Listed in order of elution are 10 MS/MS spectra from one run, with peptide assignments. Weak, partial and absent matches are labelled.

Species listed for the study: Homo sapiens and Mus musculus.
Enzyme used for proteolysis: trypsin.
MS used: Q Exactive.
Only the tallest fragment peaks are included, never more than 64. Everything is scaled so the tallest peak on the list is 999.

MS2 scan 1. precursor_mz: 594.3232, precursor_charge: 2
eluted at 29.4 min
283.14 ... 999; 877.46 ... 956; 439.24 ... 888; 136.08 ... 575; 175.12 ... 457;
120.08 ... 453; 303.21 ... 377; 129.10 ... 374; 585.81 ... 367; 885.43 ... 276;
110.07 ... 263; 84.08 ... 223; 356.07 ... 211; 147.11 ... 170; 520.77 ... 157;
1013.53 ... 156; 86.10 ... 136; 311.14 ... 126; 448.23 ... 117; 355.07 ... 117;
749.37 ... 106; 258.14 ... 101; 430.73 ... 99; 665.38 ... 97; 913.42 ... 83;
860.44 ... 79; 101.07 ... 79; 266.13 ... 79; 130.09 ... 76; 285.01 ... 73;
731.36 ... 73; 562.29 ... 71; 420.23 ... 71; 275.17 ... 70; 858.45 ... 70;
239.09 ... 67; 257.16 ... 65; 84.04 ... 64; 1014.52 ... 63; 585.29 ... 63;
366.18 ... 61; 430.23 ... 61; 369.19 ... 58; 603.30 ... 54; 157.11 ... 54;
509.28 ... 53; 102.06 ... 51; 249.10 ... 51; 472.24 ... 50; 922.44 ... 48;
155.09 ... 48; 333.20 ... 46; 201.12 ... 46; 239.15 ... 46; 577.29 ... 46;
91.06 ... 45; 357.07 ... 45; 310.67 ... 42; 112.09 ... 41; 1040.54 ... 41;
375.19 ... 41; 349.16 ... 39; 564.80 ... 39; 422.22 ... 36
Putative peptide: no peptide assigned

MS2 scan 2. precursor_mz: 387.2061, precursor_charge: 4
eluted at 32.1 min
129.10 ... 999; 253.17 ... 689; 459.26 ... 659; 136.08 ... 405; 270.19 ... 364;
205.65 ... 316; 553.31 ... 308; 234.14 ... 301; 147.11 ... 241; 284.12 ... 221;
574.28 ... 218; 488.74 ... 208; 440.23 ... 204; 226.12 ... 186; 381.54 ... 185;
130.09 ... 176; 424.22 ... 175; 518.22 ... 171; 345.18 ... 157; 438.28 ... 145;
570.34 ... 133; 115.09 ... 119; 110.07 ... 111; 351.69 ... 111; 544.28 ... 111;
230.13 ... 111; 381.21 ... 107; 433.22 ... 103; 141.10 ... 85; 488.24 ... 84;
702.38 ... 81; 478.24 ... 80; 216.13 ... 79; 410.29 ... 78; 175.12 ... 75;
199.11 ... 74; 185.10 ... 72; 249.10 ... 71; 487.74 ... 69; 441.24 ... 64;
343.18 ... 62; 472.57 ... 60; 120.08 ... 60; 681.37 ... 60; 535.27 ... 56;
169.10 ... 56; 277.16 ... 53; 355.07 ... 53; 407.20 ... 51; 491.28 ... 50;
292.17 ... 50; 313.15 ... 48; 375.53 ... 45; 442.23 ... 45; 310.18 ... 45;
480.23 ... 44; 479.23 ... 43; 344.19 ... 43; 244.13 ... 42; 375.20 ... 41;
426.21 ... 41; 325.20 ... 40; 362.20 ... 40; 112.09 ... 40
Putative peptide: unidentified

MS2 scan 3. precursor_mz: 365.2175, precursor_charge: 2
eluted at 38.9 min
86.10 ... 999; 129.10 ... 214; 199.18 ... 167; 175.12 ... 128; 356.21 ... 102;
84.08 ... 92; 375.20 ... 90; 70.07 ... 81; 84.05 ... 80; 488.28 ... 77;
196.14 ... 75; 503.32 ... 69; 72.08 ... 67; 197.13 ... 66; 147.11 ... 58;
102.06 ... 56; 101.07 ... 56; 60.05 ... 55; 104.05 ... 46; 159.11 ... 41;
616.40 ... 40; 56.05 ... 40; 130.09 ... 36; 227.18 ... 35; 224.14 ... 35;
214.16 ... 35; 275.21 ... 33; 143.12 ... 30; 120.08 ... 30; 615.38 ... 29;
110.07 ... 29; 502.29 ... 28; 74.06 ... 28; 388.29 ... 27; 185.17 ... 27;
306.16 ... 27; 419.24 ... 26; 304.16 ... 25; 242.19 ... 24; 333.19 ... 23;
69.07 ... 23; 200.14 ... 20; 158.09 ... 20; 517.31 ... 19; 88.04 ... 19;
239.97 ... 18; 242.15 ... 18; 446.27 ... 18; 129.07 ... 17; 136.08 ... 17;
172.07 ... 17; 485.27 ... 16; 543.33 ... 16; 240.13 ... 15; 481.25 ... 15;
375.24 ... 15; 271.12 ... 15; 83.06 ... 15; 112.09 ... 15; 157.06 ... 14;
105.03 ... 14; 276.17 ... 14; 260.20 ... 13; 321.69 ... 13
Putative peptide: unassigned

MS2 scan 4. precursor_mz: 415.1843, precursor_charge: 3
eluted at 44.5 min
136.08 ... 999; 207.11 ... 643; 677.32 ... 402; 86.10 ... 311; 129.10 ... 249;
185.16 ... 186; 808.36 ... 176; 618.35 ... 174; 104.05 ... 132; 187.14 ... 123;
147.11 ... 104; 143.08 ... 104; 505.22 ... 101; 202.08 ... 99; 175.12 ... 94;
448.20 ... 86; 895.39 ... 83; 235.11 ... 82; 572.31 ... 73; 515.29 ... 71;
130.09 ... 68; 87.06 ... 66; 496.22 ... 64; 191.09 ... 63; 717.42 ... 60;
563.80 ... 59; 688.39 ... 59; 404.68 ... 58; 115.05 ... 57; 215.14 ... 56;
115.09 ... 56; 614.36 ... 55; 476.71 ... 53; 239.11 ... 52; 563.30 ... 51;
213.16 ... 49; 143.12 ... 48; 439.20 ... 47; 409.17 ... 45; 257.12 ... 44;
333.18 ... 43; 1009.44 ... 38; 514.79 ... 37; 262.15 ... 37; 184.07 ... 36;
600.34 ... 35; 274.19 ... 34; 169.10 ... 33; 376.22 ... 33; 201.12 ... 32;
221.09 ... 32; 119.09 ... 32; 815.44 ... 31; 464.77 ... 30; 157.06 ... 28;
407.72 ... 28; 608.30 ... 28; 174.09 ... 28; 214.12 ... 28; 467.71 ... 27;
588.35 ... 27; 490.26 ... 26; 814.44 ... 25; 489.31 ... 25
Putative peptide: no peptide assigned

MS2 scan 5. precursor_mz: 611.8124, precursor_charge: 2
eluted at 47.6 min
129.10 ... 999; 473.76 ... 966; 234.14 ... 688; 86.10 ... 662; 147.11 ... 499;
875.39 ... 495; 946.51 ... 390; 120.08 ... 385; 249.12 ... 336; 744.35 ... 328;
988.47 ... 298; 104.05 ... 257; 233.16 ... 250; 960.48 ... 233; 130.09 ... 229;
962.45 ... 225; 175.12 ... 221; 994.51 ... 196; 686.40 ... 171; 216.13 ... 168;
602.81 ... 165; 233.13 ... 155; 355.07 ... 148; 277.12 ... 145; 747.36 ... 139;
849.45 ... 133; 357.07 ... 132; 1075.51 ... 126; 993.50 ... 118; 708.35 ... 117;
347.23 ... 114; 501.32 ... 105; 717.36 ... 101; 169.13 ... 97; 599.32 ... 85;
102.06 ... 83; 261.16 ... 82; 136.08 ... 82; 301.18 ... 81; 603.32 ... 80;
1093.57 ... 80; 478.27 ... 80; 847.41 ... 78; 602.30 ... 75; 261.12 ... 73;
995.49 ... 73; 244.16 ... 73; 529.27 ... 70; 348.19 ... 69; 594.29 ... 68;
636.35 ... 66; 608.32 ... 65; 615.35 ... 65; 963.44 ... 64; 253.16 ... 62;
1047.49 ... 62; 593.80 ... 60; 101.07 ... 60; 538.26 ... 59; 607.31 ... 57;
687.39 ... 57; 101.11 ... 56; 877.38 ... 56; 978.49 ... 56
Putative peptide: LRDTEEMLSK selected as M+1 - fairly high, 85%; else anything else - very low, 15%
Residues whose order the peaks leave open: L1-E5
Peak assignments:
147.11  y1 +K
234.14  y2 +S
347.23  y3 +L
478.27  y4 +M
607.31  y5 +E
744.35  b6
875.39  b7 +M
988.47  b8 +L
1075.51  b9 +S
538.26  b9++
129.10  y1-H2O
130.09  y1-NH3
216.13  y2-H2O
253.16  b2-NH3
960.48  a8
602.30  prec-H2O++
86.10  Imm-L/I
101.11  Imm-K
102.06  Imm-E
104.05  Imm-M
602.81  prec-H2O++ isotope
608.32  y5 isotope

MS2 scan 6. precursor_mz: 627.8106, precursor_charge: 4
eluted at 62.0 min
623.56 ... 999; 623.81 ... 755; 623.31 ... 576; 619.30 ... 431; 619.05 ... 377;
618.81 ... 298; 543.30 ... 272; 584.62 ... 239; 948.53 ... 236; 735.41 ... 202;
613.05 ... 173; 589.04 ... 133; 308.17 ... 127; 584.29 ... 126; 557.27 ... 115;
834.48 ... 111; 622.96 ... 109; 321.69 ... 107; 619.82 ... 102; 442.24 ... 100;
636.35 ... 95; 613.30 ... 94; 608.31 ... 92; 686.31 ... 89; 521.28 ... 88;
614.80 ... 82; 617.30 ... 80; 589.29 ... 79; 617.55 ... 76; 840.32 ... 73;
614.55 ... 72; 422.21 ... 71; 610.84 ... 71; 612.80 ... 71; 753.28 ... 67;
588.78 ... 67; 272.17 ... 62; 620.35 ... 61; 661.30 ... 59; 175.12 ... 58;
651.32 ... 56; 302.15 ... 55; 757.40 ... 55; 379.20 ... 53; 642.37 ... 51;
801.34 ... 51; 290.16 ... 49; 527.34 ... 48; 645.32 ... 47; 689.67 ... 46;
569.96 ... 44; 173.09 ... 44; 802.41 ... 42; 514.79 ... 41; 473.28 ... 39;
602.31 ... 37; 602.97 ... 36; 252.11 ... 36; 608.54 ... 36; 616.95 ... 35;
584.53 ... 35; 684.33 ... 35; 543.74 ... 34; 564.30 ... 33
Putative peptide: not identified

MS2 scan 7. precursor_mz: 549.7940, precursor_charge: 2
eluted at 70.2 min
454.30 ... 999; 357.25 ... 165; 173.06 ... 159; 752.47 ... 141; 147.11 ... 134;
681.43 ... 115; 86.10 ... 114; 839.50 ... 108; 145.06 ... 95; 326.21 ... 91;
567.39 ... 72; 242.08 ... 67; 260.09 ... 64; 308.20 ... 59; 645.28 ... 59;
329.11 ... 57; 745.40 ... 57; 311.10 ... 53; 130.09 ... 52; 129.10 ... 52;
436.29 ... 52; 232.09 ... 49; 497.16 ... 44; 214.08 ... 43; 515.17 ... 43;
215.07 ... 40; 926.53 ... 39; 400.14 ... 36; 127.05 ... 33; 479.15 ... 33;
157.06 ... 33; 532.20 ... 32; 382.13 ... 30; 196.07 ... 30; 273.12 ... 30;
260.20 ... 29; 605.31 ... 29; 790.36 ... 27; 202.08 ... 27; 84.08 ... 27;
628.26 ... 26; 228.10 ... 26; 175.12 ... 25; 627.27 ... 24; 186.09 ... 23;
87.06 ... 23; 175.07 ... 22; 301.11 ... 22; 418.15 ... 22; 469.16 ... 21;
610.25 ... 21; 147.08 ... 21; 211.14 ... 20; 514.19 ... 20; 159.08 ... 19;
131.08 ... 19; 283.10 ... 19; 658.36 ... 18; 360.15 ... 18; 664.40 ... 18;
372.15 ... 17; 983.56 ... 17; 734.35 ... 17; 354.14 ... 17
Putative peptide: none found

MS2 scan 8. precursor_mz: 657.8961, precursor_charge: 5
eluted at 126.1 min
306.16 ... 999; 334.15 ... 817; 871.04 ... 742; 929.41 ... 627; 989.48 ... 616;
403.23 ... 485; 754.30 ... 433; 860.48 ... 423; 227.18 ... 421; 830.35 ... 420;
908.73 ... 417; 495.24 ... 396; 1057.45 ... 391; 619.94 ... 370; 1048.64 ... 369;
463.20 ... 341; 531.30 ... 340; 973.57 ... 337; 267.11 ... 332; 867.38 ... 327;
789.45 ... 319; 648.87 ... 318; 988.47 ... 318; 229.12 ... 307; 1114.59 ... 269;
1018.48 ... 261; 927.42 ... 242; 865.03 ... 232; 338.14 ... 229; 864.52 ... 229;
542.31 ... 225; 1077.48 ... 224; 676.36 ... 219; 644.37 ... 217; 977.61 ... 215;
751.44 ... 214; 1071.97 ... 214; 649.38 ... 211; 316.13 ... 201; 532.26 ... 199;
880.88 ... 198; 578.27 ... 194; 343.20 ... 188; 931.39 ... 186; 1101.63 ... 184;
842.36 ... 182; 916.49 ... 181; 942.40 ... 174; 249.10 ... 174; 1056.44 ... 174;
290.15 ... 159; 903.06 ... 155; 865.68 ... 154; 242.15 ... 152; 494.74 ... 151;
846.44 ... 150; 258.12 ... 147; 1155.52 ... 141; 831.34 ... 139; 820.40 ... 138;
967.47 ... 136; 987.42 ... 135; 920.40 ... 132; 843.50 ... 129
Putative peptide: no reliable match

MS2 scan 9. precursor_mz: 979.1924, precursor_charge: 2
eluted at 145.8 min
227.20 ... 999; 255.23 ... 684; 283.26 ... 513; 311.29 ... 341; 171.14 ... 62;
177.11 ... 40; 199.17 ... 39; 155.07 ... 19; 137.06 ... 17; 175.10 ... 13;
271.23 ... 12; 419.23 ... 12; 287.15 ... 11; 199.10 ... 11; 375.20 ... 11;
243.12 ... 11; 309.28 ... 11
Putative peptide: unidentified

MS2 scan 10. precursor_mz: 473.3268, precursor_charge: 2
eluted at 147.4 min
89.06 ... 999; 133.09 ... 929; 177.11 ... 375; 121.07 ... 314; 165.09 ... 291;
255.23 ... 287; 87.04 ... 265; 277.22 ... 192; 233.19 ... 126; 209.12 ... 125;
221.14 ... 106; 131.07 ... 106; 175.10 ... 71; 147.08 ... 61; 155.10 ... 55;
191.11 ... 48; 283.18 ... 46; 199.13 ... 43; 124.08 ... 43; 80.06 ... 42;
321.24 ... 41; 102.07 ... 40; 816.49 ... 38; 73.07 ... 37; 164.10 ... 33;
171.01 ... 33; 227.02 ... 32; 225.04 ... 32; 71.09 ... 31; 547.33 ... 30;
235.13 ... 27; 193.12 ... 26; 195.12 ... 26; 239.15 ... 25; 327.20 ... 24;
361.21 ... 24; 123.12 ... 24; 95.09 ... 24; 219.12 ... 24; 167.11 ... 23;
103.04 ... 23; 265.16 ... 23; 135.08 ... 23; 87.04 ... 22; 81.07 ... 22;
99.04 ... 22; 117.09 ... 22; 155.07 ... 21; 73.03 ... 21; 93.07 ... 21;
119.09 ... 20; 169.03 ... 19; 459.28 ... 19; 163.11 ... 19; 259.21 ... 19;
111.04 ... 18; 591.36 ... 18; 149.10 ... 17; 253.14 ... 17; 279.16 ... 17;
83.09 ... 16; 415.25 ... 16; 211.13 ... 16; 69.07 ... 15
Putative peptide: no peptide assigned